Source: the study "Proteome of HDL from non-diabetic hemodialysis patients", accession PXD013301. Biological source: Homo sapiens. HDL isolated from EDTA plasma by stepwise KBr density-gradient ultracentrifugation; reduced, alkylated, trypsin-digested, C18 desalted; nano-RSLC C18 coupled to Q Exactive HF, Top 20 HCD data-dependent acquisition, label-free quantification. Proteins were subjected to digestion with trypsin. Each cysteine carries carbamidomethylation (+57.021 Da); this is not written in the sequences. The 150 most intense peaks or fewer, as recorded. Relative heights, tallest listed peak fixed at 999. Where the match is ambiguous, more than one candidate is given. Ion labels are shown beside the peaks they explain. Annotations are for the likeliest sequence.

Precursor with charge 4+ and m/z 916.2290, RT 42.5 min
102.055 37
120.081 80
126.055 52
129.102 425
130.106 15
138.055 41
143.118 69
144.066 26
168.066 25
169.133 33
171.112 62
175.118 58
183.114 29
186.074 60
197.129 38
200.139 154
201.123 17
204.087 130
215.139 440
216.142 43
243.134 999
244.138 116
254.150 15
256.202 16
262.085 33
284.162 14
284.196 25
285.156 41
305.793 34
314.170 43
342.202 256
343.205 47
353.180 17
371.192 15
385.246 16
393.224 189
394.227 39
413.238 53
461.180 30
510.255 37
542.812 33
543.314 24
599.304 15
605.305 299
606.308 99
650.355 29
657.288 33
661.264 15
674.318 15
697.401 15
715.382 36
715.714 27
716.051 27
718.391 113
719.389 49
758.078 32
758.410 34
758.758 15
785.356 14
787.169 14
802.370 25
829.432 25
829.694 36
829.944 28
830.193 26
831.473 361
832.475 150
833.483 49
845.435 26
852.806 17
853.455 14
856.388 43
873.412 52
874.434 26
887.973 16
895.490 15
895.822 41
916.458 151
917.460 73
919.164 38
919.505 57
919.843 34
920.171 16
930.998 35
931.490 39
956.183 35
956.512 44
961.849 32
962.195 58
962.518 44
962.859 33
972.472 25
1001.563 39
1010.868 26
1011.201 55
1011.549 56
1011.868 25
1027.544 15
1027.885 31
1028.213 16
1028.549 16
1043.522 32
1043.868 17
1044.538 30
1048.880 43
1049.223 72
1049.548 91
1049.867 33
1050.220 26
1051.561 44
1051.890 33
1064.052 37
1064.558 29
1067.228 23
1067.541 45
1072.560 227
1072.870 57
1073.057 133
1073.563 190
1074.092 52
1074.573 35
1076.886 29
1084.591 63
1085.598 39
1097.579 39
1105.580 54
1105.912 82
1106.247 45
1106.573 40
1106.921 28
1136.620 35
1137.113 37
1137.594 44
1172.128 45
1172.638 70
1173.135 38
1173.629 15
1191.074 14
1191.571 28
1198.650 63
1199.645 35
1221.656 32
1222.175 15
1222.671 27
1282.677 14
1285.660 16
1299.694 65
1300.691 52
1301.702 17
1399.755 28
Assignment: no reliable match